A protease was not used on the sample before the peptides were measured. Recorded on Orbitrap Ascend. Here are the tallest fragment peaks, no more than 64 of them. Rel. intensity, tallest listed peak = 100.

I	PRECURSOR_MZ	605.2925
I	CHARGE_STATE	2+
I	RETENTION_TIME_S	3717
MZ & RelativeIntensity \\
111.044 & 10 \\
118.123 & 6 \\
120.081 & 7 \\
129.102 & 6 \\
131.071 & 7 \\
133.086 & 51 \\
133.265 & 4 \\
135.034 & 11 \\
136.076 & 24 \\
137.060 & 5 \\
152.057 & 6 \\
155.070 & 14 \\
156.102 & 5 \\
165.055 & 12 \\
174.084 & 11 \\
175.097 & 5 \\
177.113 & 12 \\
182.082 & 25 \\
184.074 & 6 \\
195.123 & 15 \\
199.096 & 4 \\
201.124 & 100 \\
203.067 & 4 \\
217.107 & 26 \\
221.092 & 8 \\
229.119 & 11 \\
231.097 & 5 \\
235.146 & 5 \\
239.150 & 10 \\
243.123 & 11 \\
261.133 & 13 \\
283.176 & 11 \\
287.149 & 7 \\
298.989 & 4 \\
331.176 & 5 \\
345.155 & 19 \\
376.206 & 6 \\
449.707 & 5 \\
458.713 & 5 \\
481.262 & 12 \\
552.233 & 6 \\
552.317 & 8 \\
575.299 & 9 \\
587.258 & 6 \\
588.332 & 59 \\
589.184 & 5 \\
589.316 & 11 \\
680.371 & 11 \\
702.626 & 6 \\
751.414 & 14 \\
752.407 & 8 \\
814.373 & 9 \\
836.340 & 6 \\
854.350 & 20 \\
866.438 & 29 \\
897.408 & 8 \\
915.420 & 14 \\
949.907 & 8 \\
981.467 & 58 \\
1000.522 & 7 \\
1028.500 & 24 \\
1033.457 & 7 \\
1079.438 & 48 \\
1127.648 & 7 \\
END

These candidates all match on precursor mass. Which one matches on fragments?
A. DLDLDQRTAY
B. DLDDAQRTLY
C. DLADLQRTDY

Answer: B
Ion matches (b and y): 5 for A, 11 for B and 4 for C.

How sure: firm, 99%
Explained peaks: 201.124 is a2; 981.467 is y8; 866.438 is y7; 182.082 is y1; 136.076 is immonium Y; 1028.500 is b9; 751.414 is y6; 915.420 is b8; 229.119 is b2; 680.371 is y5; 814.373 is b7; 897.408 is b8-18; 552.317 is y4; 376.206 is y6^2+; 449.707 is b8-17^2+